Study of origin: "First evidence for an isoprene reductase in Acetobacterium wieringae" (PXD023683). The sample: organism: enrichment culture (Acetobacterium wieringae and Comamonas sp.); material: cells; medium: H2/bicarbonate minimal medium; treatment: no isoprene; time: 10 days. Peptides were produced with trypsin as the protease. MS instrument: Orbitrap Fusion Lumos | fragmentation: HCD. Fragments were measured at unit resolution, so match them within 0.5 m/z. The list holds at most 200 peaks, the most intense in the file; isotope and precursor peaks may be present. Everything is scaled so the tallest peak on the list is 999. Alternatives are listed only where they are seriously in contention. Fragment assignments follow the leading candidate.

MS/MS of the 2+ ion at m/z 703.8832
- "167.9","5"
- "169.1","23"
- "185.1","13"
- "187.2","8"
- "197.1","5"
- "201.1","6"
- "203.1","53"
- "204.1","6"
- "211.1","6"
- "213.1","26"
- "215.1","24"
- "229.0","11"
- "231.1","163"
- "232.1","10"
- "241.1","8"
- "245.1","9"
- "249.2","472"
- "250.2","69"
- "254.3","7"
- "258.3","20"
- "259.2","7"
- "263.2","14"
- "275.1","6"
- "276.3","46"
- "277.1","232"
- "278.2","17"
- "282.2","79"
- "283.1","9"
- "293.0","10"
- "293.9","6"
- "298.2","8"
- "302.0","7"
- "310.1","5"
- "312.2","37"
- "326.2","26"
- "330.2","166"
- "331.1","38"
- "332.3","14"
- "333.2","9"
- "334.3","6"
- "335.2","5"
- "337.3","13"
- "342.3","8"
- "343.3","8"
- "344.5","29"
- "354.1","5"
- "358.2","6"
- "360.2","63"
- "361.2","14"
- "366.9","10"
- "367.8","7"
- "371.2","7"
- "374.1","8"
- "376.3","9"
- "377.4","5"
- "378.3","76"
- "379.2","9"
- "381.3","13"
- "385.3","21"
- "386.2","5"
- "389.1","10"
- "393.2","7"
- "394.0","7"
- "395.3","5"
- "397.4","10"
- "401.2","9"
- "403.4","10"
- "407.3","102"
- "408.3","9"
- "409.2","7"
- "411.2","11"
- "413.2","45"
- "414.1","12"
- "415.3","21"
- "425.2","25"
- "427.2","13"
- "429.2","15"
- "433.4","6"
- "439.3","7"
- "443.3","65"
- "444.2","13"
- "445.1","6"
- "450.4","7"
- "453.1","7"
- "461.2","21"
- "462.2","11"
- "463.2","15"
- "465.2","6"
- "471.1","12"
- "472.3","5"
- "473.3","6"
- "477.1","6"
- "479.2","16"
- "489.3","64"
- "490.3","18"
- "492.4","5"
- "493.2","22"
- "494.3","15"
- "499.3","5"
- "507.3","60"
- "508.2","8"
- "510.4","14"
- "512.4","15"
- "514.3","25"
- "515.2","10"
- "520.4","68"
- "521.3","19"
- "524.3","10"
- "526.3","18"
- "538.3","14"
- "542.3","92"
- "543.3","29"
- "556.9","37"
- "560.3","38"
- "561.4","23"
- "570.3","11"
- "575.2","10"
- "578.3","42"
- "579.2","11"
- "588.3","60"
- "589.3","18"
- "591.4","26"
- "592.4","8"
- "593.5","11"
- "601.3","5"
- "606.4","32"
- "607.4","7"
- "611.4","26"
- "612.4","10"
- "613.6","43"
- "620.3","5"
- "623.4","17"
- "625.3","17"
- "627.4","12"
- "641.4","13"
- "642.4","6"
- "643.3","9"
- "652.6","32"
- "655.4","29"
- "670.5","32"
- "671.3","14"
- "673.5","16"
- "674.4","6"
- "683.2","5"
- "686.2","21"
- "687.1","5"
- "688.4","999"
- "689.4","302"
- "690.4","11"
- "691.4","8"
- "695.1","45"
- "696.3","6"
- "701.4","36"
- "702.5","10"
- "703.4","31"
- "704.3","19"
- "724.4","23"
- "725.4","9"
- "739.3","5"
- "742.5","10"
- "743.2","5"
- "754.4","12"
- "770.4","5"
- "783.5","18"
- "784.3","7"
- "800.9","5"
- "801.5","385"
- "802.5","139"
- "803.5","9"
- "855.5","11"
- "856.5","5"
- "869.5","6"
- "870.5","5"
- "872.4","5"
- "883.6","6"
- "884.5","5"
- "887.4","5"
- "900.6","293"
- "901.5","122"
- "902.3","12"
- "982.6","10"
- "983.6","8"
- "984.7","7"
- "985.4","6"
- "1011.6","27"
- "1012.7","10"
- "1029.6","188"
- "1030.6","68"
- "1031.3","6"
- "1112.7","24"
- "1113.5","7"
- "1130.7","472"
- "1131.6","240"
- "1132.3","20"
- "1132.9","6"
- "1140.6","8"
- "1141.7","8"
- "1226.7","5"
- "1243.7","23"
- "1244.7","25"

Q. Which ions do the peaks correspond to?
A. 249.2 a2, 276.3 y2, 277.1 b2, 360.2 b3-H2O, 361.2 b3-H2O M+1, 378.3 b3, 379.2 b3 M+1, 407.3 y3, 408.3 y3 M+1, 489.3 b4-H2O, 490.3 b4-H2O M+1, 507.3 b4, 508.2 b4 M+1, 520.4 y4, 521.3 y4 M+1, 578.3 a5, 588.3 b5-H2O, 589.3 b5-H2O M+1, 591.4 y5, 592.4 y5 M+1, 606.4 b5, 607.4 b5 M+1, 670.5 y6-H2O, 671.3 y6-H2O M+1, 688.4 y6, 689.4 y6 M+1, 695.1 parent-H2O++, 701.4 b6-H2O, 702.5 b6-H2O M+1, 801.5 y7, 802.5 y7 M+1, 900.6 y8, 901.5 y8 M+1, 1011.6 y9-H2O, 1012.7 y9-H2O M+1, 1029.6 y9, 1030.6 y9 M+1, 1112.7 y10-H2O, 1130.7 y10, 1243.7 y11

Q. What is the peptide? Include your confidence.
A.
1. YLTEVIPALMEK: confident, 99%

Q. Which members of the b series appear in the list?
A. b2, b3, b4 and b5.

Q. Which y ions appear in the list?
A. y2, y3, y4, y5, y6, y7, y8, y9, y10 and y11.

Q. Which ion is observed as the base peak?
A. m/z 688.4 = y6; the last 6 residues (PALMEK), charge 1+.